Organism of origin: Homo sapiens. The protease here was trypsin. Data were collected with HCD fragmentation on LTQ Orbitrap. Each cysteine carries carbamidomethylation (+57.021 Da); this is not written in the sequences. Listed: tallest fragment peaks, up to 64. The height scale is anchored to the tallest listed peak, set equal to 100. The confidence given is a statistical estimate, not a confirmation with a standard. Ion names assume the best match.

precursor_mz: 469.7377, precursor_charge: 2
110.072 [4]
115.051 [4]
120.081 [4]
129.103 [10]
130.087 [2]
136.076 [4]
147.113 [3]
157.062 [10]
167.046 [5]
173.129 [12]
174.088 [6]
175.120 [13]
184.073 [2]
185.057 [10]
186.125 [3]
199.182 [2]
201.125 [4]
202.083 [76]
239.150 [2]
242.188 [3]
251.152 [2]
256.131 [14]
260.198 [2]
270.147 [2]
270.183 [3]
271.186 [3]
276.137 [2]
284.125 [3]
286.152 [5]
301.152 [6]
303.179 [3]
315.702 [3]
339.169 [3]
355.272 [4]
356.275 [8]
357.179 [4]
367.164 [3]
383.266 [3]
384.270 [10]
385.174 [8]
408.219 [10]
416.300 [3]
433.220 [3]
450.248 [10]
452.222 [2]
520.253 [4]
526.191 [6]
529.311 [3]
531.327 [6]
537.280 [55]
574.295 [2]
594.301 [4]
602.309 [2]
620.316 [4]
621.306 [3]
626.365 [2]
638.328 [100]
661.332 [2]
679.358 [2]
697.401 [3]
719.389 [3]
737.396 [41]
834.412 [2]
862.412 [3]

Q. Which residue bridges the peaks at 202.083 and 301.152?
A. The two peaks differ by 99.069; this matches valine (V), residue mass 99.068.

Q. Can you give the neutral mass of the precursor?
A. In daltons, 937.461, from (m/z − 1.00728) × 2.

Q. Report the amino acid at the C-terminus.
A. Arginine, written R.

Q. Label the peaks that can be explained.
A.
m/z 175.120: y1
m/z 303.179: y2
m/z 450.248: y3
m/z 537.280: y4
m/z 638.328: y5
m/z 737.396: y6
m/z 202.083: b2
m/z 301.152: b3
m/z 286.152: y2-NH3
m/z 433.220: y3-NH3
m/z 520.253: y4-NH3
m/z 620.316: y5-H2O
m/z 621.306: y5-NH3
m/z 719.389: y6-H2O
m/z 834.412: y7-NH3
m/z 184.073: b2-H2O
m/z 185.057: b2-NH3
m/z 284.125: b3-NH3
m/z 385.174: b4-NH3
m/z 174.088: a2
m/z 173.129: int. VT-CO
m/z 201.125: int. VT
m/z 276.137: int. FQ
m/z 120.081: immonium F

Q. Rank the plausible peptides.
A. SNVTSFQR
ID confidence: 99%

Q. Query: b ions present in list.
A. b2 and b3.

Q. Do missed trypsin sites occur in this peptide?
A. It has none.

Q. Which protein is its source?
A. Elongator complex protein 4 (ELP4, Q96EB1), residues 24 to 31.